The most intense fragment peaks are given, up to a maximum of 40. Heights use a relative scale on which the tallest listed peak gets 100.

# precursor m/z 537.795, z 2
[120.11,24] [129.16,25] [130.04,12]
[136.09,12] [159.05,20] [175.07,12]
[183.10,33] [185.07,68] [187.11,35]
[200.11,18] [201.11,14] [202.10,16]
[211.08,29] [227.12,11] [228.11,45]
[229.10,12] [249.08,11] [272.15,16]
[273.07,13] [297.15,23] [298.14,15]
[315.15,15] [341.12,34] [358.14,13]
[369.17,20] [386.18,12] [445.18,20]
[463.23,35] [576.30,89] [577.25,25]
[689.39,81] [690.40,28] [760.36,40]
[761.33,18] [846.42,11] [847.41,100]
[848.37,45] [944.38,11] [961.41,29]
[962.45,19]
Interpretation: LNSAIIYDR[Label:13C(6)15N(4)]
Match confidence: 99%
Other possibilities: none in contention
Modified residues: a heavy SILAC label on R9
Formula: C41[13C]6H77N9[15N]4O15
Calculated monoisotopic mass: 1073.5745 Da
Matched intensity: 71%
Cleavages seen: 7 of 8
Protein: Ribonucleoside-diphosphate reductase large subunit (RRM1, P23921)
Species: Homo sapiens
Matched peaks: y1 = 185.07 | y3 = 463.23 | y4 = 576.30 | y5 = 689.39 | y6 = 760.36 | y7 = 847.41 | y8 = 961.41 | b2 = 228.11 | b3 = 315.15 | b4 = 386.18 | y3-H2O = 445.18 | b2-NH3 = 211.08 | b3-H2O = 297.15 | b4-NH3 = 369.17 | a2 = 200.11 | a4 = 358.14 | Imm-Y = 136.09 | y4 isotope = 577.25 | y5 isotope = 690.40 | y6 isotope = 761.33 | y7 isotope = 848.37 | y8 isotope = 962.45

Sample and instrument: Sampled organism(s): Homo sapiens. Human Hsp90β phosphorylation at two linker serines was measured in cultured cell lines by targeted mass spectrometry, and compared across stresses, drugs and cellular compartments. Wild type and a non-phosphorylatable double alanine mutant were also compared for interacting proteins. Instrument = Orbitrap Fusion. Fragment tolerance: 0.5 m/z.